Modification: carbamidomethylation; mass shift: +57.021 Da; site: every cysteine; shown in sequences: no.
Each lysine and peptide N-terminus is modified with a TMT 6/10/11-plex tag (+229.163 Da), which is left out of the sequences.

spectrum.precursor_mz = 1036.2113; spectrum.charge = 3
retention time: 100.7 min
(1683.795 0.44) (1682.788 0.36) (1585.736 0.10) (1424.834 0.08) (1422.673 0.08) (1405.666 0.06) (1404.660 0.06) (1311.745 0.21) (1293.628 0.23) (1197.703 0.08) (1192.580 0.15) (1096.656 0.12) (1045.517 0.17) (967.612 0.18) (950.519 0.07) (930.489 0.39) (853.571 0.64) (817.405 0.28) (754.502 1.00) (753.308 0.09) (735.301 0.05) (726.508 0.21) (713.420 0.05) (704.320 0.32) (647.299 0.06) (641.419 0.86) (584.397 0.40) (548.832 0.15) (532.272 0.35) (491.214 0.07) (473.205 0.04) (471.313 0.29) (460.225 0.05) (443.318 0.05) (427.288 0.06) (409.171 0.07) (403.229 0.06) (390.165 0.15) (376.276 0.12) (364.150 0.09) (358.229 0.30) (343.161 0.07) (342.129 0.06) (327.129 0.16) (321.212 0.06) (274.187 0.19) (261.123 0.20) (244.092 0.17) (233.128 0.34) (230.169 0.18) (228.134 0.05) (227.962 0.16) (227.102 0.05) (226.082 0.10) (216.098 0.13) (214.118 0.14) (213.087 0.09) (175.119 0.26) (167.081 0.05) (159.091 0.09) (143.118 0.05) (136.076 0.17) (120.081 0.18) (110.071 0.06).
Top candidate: QLIGIVNETNLPYETFDILGDEEVR - firm, 99%
Mods: only the fixed ones
Matched intensity: 87%
Bond coverage: 24 of 24
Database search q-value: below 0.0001
From protein: LD40224p (Grx3, Q9VJZ6)
Residues: 149-173
Organism: Drosophila melanogaster
Observed mass: 3105.612 Da
Explained peaks: 175.119 is y1, 274.187 is y2, 403.229 is y3, 532.272 is y4, 647.299 is y5, 704.320 is y6, 817.405 is y7, 930.489 is y8, 1045.517 is y9, 1192.580 is y10, 1293.628 is y11, 1422.673 is y12, 1585.736 is y13, 1682.788 is y14, 358.229 is b1, 471.313 is b2, 584.397 is b3, 641.419 is b4, 754.502 is b5, 853.571 is b6, 967.612 is b7, 1096.656 is b8, 1197.703 is b9, 1311.745 is b10, 1424.834 is b11, 1404.660 is y12-H2O, 443.318 is a2, 726.508 is a5, 214.118 is internal-VN, 216.098 is internal-TN, 226.082 is internal-NE-H2O, 228.134 is internal-NL, 233.128 is internal-PY-CO, 244.092 is internal-NE, 261.123 is internal-PY, 343.161 is internal-VNE, 364.150 is internal-TFD, 390.165 is internal-PYE, 491.214 is internal-PYET, 753.308 is internal-PYETFD, 120.081 is Imm-F, 136.076 is Imm-Y, 230.169 is whole tag, 1405.666 is y12-H2O iso1, 1683.795 is y14 iso1

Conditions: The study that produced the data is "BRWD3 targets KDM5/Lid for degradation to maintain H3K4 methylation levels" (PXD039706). The sample originates from Drosophila melanogaster. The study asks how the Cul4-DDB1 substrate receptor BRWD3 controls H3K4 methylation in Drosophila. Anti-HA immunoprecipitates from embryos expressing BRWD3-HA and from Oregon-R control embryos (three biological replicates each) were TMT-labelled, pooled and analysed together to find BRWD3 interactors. Conditions of this sample: material: embryos; time: 18-24 h after egg laying; extract: anti-HA immunoprecipitation; mixed conditions: BRWD3-HA IP and Oregon-R control IP, 3 replicates each. Protein cleavage by trypsin. These are HCD spectra acquired on Orbitrap Fusion.